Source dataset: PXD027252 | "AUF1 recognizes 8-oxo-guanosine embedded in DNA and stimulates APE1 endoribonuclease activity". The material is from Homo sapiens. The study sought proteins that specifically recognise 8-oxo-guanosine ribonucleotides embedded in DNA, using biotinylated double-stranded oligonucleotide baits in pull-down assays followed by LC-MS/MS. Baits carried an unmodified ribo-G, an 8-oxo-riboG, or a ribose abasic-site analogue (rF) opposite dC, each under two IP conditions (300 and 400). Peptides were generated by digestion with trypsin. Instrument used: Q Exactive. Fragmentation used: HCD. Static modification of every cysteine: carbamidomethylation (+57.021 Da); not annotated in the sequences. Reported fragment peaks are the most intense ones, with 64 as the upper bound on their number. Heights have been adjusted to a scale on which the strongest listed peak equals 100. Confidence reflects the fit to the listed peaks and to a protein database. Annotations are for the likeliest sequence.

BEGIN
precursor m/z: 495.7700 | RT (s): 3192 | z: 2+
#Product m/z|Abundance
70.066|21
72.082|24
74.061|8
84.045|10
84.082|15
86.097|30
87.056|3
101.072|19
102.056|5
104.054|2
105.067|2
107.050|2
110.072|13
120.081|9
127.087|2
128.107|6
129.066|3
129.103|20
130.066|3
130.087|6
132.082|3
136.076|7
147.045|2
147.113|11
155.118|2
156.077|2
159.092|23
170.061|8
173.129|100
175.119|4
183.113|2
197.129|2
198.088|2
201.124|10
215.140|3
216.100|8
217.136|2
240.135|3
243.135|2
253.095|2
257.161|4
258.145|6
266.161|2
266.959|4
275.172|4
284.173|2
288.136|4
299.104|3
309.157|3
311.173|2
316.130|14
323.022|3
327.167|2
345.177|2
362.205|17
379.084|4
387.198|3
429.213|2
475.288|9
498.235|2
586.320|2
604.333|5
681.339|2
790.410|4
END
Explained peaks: a2 = 173.129, imm(L/I) = 86.097, imm(V) = 72.082, imm(W) = 159.092, y1-H2O = 129.103, imm(Q) = 101.072, y3 = 362.205, imm(K-NH3) = 84.082, int(WE) = 316.130, y1 = 147.113, imm(E-H2O) = 84.045, b2 = 201.124, y4 = 475.288, int(SQ) = 216.100, a1 = 74.061, y2-NH3 = 258.145, y1-NH3 = 130.087, y5 = 604.333, imm(E) = 102.056, y2-H2O = 257.161, y6 = 790.410, y2 = 275.172, int(WE-CO) = 288.136, int(EI-CO) = 215.140, b2-H2O = 183.113, int(WEI) = 429.213, y5-H2O = 586.320, y3-NH3 = 345.177, int(SQ-H2O) = 198.088, int(EI) = 243.135, b4-H2O = 498.235
Putative IDs:
#1 TVWEISQK | almost certain
Modified residues: none
Theoretical neutral mass: 989.5182 Da
Intensity explained: 74%
Backbone bonds with an ion: 6 of 7
Species: Homo sapiens
Neutral mass: 989.525 Da
Order not fixed by the main ion series: T1-V2